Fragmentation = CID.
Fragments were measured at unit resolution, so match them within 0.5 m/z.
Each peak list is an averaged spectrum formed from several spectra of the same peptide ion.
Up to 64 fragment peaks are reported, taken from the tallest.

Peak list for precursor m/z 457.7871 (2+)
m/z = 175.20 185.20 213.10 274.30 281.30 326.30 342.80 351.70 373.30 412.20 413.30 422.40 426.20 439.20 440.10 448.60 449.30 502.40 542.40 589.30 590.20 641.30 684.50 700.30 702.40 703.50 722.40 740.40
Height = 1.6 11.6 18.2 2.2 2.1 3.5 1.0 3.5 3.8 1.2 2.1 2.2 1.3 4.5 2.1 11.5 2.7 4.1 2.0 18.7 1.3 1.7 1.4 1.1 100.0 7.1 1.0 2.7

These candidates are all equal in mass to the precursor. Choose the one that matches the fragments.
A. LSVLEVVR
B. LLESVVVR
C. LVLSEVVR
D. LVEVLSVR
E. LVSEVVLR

Option: C; peptide: LVLSEVVR. In terms of matched b and y ions, the counts are 8 for A, 6 for B, 13 for C, 7 for D and 5 for E.

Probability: 0.99
Peak annotations:
702.40,y6+
589.30,y5+
213.10,b2+
185.20,a2+
448.60,precursor-H2O++
703.50,y6+ M+1
502.40,y4+
373.30,y3+
351.70,y6++
326.30,b3+
740.40,b7+
274.30,y2+
413.30,b4+
542.40,b5+
175.20,y1+
590.20,y5+ M+1